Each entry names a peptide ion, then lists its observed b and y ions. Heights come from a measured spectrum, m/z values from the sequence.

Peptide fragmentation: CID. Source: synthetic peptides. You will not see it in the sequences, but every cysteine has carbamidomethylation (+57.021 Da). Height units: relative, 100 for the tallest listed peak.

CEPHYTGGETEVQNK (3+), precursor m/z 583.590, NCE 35
195.111 1 y3++
261.156 10 y2
290.081 26 b2
309.166 2 y5++
344.131 5 b5++
359.690 19 y6++
387.133 1 b3
389.214 16 y3
394.655 23 b6++
423.166 8 b7++
424.211 2 y7++
451.677 9 b8++
452.722 4 y8++
481.233 4 y9++
488.283 54 y4
516.198 57 b9++
524.192 14 b4
531.757 6 y10++
566.722 38 b10++
613.288 9 y11++
617.325 43 y5
631.243 46 b11++
680.777 12 b12++
687.255 6 b5
718.373 56 y6
730.344 100 y13++
744.807 19 b13++
788.303 7 b6
801.828 5 b14++
845.325 6 b7
847.416 6 y7
902.346 5 b8
904.437 7 y8
961.458 17 y9
1031.389 16 b9
1062.506 4 y10
1132.436 2 b10
1225.570 1 y11
1261.479 2 b11
1360.547 1 b12

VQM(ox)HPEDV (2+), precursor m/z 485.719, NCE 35
228.134 20 b2
233.113 9 y2
298.637 1 y5++
305.144 1 b5++
362.156 1 y3
369.666 5 b6++
372.155 1 y6++
375.170 2 b3
427.179 100 b7++
436.184 31 y7++
459.209 39 y4
512.229 27 b4
596.267 7 y5
609.281 1 b5
738.324 19 b6
743.303 67 y6
853.351 15 b7
871.361 10 y7

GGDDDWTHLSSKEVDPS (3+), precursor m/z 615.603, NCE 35
203.103 11 y2
230.077 2 b3
318.130 3 y3
345.104 2 b4
381.187 1 y7++
417.198 1 y4
442.662 2 b8++
460.131 2 b5
481.245 1 y9++
499.204 4 b9++
542.720 16 b10++
546.241 1 y5
549.775 6 y10++
586.236 4 b11++
600.299 7 y11++
646.210 2 b6
650.284 2 b12++
674.336 1 y6
693.338 7 y12++
714.805 2 b13++
747.258 3 b7
750.852 9 y13++
761.368 4 y7
764.339 20 b14++
808.365 12 y14++
821.853 100 b15++
848.400 2 y8
865.879 13 y15++
870.379 5 b16++
884.317 1 b8
894.390 1 y16++
961.484 1 y9
997.401 2 b9
1084.433 1 b10
1098.543 1 y10
1171.465 1 b11
1199.590 1 y11
1299.560 1 b12
1385.670 1 y12
1428.603 1 b13

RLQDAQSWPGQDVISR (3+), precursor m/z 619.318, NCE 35
175.119 1 y1
188.121 1 y3++
257.143 1 b4++
262.151 3 y2
270.192 1 b2
295.169 1 y5++
356.690 1 b6++
359.198 2 y6++
375.235 5 y3
387.709 1 y7++
398.251 3 b3
400.206 5 b7++
436.235 91 y8++
474.303 3 y4
493.246 42 b8++
513.278 3 b4
529.275 10 y9++
541.773 7 b9++
570.283 3 b10++
572.791 7 y10++
584.315 6 b5
589.330 6 y5
636.820 1 y11++
672.339 1 y12++
691.826 3 b12++
712.374 16 b6
717.389 2 y6
729.852 1 y13++
741.360 9 b13++
774.410 8 y7
793.882 1 y14++
797.902 11 b14++
799.406 16 b7
841.418 3 b15++
871.463 100 y8
985.485 36 b8
1057.542 2 y9
1082.538 1 b9
1139.559 1 b10
1144.575 1 y10
1382.645 1 b12

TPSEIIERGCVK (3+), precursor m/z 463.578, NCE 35
147.113 1 y1
199.108 10 b2
232.120 1 y4++
246.181 1 y2
286.140 1 b3
310.171 2 y5++
374.692 2 y6++
406.212 1 y3
415.182 2 b4
431.234 8 y7++
487.776 14 y8++
492.261 1 b9++
528.266 1 b5
552.298 18 y9++
572.277 3 b10++
595.814 100 y10++
619.334 1 y5
621.811 2 b11++
641.350 1 b6
644.340 34 y11++
748.377 1 y6
770.393 1 b7
861.461 1 y7
926.494 1 b8
974.545 1 y8
983.516 1 b9
1143.546 1 b10

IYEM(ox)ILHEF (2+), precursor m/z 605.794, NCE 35
273.140 1 y4++
277.155 41 b2
295.129 5 y2
403.199 1 y6++
406.197 8 b3
432.188 90 y3
458.733 7 b7++
467.721 8 y7++
523.255 34 b8++
545.272 28 y4
549.252 18 y8++
553.233 14 b4
658.356 14 y5
666.317 21 b5
779.401 58 b6
805.391 26 y6
916.460 30 b7
934.434 100 y7
1045.502 11 b8
1097.497 16 y8